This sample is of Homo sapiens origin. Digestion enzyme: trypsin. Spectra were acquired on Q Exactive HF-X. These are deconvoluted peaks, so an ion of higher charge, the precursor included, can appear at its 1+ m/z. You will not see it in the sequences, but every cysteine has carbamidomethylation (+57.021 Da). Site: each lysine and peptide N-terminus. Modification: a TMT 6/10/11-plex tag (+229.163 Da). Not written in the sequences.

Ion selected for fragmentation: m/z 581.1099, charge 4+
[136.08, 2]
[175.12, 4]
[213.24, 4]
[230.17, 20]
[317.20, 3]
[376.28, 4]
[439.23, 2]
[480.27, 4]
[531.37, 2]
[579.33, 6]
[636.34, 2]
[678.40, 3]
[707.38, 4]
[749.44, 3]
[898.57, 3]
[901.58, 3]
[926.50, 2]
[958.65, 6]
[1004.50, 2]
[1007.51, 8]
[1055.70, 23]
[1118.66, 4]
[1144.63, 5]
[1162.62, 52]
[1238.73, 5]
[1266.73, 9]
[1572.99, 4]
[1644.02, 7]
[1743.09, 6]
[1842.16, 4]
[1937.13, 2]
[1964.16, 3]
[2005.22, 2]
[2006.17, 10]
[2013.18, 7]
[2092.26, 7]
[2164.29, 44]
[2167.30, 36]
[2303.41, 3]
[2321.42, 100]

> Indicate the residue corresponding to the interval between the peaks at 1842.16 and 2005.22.
The interval measures 163.06 and matches tyrosine (Y), residue mass 163.06.

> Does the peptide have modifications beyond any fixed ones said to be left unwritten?
None.

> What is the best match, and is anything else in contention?
- SYVVACKPPQKK 99%

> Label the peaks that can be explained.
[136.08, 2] immonium Y
[175.12, 4] n/a
[213.24, 4] n/a
[230.17, 20] tag ion
[317.20, 3] b1
[376.28, 4] y1
[439.23, 2] n/a
[480.27, 4] b2
[531.37, 2] n/a
[579.33, 6] b3
[636.34, 2] n/a
[678.40, 3] b4
[707.38, 4] n/a
[749.44, 3] b5
[898.57, 3] n/a
[901.58, 3] n/a
[926.50, 2] n/a
[958.65, 6] y4
[1004.50, 2] n/a
[1007.51, 8] n/a
[1055.70, 23] y5
[1118.66, 4] n/a
[1144.63, 5] n/a
[1162.62, 52] n/a
[1238.73, 5] a7
[1266.73, 9] b7
[1572.99, 4] y7
[1644.02, 7] y8
[1743.09, 6] y9
[1842.16, 4] y10
[1937.13, 2] n/a
[1964.16, 3] n/a
[2005.22, 2] y11
[2006.17, 10] n/a
[2013.18, 7] n/a
[2092.26, 7] n/a
[2164.29, 44] n/a
[2167.30, 36] n/a
[2303.41, 3] n/a
[2321.42, 100] parent